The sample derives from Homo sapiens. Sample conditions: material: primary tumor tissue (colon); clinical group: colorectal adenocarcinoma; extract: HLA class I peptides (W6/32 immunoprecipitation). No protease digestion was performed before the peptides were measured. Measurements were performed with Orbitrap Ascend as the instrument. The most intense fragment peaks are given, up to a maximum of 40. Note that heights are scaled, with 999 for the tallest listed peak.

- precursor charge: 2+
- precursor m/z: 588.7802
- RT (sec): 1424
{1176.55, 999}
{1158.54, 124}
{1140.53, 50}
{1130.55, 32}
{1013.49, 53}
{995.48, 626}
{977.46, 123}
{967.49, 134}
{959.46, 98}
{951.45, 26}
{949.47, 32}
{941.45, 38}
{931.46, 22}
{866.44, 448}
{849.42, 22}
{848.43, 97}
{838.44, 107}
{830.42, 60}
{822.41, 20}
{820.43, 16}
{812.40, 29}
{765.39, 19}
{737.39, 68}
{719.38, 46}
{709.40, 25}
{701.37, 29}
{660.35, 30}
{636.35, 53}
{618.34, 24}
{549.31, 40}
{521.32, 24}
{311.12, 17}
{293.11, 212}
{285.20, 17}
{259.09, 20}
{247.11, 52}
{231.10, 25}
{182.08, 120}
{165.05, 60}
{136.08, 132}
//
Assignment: RKTYSTEEY 0.99
Modifications: none
Elemental formula: C51H77N13O19
Precursor error: -0.0 ppm
Bonds covered: 6 of 8
Observed mass: 1175.546 Da
Order not fixed by the main ion series: R1-K2, T3-Y4
Peaks accounted for:
| m/z | ion |
|---|---|
| 136.08 | Imm-Y |
| 182.08 | y1 |
| 231.10 | internal TE |
| 259.09 | internal EE |
| 285.20 | b2 |
| 293.11 | y2-H2O |
| 311.12 | y2 |
| 521.32 | a4 |
| 549.31 | b4 |
| 618.34 | b5-H2O |
| 636.35 | b5 |
| 709.40 | a6 |
| 719.38 | b6-H2O |
| 737.39 | b6 |
| 838.44 | a7 |
| 848.43 | b7-H2O |
| 866.44 | b7 |
| 967.49 | a8 |
| 977.46 | b8-H2O |
| 995.48 | b8 |
| 1176.55 | precursor |